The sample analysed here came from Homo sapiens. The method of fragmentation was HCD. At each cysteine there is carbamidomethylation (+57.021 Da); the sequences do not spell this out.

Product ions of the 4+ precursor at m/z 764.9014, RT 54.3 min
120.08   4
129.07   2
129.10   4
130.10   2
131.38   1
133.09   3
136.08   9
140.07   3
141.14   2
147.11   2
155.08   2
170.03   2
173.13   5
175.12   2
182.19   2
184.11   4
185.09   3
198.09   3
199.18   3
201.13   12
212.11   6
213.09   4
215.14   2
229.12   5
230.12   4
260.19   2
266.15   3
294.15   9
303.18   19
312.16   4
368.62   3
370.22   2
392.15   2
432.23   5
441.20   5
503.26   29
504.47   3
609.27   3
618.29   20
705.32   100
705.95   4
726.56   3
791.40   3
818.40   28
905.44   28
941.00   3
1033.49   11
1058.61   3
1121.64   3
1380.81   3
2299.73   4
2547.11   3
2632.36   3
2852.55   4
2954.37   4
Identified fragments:
y1 +R 175.12
y2 +Q 303.18
y3 +E 432.23
y4 +A 503.26
y5 +D 618.29
y6 +S 705.32
y7 +I 818.40
y8 +S 905.44
y9 +Q 1033.49
internal IS-CO 173.13
internal IS 201.13
internal ID 229.12
Likeliest peptide: RLRSEIDNVKKQISN[Deamidated]LQQSISDAEQR - long shot; alternatively RLRSEIDN[Deamidated]VKKQISNLQQSISDAEQR - long shot; alternatively RLRSEIDNVKKQISNLQQSISDAEQR as its M+1 isotope - long shot; alternatively RLRSEIDNVKKQ[Deamidated]ISNLQQSISDAEQR - long shot